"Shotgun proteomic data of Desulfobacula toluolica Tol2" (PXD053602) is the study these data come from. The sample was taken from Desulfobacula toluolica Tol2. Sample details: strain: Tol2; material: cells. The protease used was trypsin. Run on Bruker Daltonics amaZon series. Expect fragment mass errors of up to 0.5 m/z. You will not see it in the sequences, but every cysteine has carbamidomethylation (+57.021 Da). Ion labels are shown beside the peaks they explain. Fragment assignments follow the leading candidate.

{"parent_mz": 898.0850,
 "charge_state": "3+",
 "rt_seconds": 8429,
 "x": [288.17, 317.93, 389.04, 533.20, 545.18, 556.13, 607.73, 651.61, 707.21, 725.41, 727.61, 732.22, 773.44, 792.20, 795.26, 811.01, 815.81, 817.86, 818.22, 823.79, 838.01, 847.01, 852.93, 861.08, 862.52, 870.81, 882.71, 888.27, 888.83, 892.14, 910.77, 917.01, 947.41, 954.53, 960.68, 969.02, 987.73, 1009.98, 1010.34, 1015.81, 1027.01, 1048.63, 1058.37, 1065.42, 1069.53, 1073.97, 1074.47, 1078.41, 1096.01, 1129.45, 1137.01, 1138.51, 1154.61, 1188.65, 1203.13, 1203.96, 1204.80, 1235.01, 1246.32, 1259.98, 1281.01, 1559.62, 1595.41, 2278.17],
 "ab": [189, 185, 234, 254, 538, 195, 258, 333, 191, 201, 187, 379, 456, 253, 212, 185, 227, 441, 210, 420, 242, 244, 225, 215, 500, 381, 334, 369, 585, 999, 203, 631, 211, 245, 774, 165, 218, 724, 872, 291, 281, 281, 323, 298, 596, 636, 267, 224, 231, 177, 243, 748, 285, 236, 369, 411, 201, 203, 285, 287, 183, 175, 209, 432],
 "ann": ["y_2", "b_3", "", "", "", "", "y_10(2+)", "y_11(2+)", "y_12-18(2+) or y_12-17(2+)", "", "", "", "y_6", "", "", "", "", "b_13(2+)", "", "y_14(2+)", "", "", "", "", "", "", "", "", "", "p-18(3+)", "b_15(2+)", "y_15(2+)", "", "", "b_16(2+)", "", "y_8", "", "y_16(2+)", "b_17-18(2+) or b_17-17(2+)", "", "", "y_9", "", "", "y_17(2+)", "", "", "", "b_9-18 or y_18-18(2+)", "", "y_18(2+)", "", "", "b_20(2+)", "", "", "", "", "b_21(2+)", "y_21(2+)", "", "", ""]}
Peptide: MADVEQWWTDESRADVQIEDIR (very strong)
Molecular formula: C115H174N32O41S
Theoretical neutral mass: 2691.2235 Da
Explained intensity: 43%
Bonds covered: 15 of 21
Measured neutral mass: 2691.233 Da